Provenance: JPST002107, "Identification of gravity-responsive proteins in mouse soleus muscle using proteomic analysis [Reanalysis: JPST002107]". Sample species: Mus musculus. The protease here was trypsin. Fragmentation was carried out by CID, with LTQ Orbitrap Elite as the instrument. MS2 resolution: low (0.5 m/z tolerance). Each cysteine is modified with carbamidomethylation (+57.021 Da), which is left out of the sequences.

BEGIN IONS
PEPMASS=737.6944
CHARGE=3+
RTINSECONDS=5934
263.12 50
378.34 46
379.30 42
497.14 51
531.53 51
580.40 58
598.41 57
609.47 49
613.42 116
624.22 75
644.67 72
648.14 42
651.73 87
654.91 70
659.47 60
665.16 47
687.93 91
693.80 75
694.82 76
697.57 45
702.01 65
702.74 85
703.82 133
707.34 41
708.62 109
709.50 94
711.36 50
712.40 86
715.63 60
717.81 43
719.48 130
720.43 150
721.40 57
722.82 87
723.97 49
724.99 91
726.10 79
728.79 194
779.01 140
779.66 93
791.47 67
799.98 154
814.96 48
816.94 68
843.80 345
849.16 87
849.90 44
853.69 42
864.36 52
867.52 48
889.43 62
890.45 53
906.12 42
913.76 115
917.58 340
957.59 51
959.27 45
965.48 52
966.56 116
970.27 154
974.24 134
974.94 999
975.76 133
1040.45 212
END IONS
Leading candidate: MMDFETFLPMLQ[+0.9840]HISKNK
Estimated confidence: 50%
Not ruled out: MMDFETFLPMLQHISKN[+0.9840]K [15%]
Explained peaks (best match): 263.12 (b2) | 613.42 (b10-H2O^2+) | 728.79 (y12^2+) | 779.66 (y13^2+) | 843.80 (y14^2+) | 917.58 (y15^2+) | 974.94 (y16^2+) | 1040.45 (y17^2+)